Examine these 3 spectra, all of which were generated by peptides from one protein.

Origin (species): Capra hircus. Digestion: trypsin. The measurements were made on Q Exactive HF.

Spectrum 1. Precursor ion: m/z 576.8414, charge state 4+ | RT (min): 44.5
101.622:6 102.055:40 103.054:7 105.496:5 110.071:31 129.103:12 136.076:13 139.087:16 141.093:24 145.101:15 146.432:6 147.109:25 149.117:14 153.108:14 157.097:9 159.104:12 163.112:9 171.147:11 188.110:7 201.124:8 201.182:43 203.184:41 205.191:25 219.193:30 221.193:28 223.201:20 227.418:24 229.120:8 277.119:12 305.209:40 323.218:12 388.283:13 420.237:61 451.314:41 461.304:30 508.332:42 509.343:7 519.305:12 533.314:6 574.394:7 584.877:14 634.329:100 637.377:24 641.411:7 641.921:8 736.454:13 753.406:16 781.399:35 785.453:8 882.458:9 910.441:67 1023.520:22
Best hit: [iTRAQ8plex]-DVDFELIK[iTRAQ8plex]VEGK[iTRAQ8plex]
Probability: 0.99
Annotation: b(3) 634.329 | b(5) 910.441 | b(1) 420.237 | y(2) 508.332 | y(1) 451.314 | immonium E 102.055 | whole tag 305.209 | b(4) 781.399 | y(3) 637.377 | b(6) 1023.520 | a(4) 753.406 | y(5)^2 584.877 | y(4) 736.454 | b(2) 519.305 | y(6)^2 641.411

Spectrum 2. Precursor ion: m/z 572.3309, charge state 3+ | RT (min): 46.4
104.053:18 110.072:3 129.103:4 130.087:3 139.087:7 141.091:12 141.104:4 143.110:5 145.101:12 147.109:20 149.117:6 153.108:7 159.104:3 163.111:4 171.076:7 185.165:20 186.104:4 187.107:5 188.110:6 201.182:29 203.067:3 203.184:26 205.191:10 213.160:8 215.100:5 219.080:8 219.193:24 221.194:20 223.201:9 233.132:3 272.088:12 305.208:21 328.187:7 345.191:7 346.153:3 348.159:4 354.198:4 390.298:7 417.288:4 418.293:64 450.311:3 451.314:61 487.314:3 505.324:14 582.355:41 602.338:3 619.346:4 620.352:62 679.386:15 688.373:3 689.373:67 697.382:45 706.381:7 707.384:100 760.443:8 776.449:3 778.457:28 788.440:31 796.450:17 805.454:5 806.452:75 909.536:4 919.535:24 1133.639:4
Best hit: [iTRAQ8plex]-ISDSVLVDMK[iTRAQ8plex]
Probability: 0.99
Annotation: b(4) 707.384 | b(5) 806.452 | b(4)-H2O 689.373 | b(1) 418.293 | b(3) 620.352 | y(1) 451.314 | y(3) 697.382 | y(2) 582.355 | b(5)-H2O 788.440 | a(5) 778.457 | b(6) 919.535 | whole tag 305.208 | VL-CO internal 185.165 | immonium M 104.053 | y(4) 796.450 | a(4) 679.386 | b(2) 505.324 | VL internal 213.160 | LVD internal 328.187 | a(1) 390.298 | SV internal 187.107 | VD internal 215.100 | y(5) 909.536 | b(8) 1133.639 | SD internal 203.067 | b(3)-H2O 602.338 | b(2)-H2O 487.314

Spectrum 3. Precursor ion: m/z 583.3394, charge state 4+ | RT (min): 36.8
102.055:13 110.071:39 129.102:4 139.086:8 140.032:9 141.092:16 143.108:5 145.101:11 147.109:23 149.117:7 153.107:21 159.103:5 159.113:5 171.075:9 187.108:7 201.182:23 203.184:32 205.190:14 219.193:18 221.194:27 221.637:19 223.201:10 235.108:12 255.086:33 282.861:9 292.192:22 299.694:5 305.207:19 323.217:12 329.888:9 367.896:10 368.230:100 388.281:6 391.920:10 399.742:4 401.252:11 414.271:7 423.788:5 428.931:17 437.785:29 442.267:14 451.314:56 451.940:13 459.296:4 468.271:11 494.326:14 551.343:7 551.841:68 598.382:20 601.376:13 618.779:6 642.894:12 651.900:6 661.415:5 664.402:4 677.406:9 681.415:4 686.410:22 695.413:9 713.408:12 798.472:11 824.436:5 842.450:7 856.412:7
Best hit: [iTRAQ8plex]-HK[iTRAQ8plex]LDVTSVEDFK[iTRAQ8plex]
Probability: 0.99
Annotation: b(4)^3 368.230 | b(4)^2 551.841 | y(1) 451.314 | immonium H 110.071 | b(2)^2 437.785 | b(2)^3 292.192 | b(7)-H2O^2 686.410 | y(2) 598.382 | b(1)^2 221.637 | whole tag 305.207 | b(3)^2 494.326 | b(1) 442.267 | b(5)^2 601.376 | immonium E 102.055 | y(3) 713.408 | b(6)-H2O^2 642.894 | b(5)^3 401.252 | b(3)^3 329.888 | b(7)^2 695.413 | y(4) 842.450 | SV internal 187.108 | a(1) 414.271 | b(6)^2 651.900 | K[iTRAQ8plex]LD internal 661.415 | y(2)^2 299.694 | SV-CO internal 159.113 | y(4)-H2O 824.436

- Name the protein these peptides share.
  T-complex protein 1 subunit epsilon (CCT5, A0A452F3U3).

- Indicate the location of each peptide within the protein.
  ISDSVLVDMK (151-160), DVDFELIKVEGK (203-214), HKLDVTSVEDFK (264-275).

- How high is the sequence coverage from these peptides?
  Coverage 6% (34/541 residues).